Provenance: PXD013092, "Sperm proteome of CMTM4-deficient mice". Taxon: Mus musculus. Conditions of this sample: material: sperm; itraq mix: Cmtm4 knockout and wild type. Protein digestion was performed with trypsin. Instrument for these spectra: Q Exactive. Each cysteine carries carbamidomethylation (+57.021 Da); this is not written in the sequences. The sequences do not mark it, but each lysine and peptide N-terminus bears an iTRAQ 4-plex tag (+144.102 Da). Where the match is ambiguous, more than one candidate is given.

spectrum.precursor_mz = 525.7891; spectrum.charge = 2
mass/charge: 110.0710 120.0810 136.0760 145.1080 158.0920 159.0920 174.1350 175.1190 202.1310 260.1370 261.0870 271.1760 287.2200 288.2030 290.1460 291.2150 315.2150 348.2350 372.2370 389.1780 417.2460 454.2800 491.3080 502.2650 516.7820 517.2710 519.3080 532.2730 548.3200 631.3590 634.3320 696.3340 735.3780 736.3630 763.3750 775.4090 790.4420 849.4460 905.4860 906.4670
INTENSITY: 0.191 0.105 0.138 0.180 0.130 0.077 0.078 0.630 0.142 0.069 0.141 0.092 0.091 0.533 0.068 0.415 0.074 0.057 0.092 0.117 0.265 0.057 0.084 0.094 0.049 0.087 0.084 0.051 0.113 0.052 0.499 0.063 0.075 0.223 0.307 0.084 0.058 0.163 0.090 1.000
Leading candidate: GLGFDEIR, probability 99%
PTMs: only the fixed ones; Chemical formula: C44[13C]3H75N12[15N]O14; Calculated mass: 1049.5627 Da; Bonds covered: 7 of 7; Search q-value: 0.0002
Interpreted peaks: 175.1190 y1, 288.2030 y2, 417.2460 y3, 532.2730 y4, 736.3630 y6, 849.4460 y7, 202.1310 b1, 315.2150 b2, 372.2370 b3, 519.3080 b4, 634.3320 b5, 763.3750 b6, 158.0920 y1-NH3, 271.1760 y2-NH3, 174.1350 a1, 287.2200 a2, 491.3080 a4, 735.3780 a6, 516.7820 prec-H2O++, 517.2710 prec-NH3++, 120.0810 imm F, 145.1080 intact tag